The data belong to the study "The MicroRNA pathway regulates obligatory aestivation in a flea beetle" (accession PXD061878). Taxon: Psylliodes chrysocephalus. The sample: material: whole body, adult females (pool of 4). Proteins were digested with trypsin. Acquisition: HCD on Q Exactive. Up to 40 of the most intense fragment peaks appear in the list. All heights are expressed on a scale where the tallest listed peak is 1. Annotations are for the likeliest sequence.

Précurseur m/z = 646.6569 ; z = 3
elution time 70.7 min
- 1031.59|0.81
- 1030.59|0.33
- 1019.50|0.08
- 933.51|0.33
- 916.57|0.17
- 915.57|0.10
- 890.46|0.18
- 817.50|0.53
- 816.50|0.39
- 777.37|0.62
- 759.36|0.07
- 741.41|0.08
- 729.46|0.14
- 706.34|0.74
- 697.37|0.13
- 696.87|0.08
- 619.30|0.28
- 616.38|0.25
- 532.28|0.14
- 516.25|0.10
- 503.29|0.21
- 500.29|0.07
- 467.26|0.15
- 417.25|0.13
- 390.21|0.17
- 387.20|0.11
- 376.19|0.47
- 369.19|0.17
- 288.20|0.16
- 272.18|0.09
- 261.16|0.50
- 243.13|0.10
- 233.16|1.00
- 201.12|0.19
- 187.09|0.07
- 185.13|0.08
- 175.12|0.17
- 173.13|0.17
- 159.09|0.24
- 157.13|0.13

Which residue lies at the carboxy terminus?
R, that is, arginine.

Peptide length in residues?
Its length is 17 residues.

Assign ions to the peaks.
175.12: y1
288.20: y2
417.25: y3
532.28: y4
619.30: y5
706.34: y6
777.37: y7
890.46: y8
1019.50: y9
201.12: b2
387.20: b3
759.36: y7-18
369.19: b3-18
173.13: a2
159.09: immonium W

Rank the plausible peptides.
VTWLFNGTELASSDELR
How sure: firm, 99%
Another precursor seems to contribute: FIDVSLLITNR, 2+, precursor 645.87. Ions: b2 261.16, b3 376.19, y3 390.21, y4 503.29, y5 616.38, y6 729.46, y7 816.50, y9 1030.59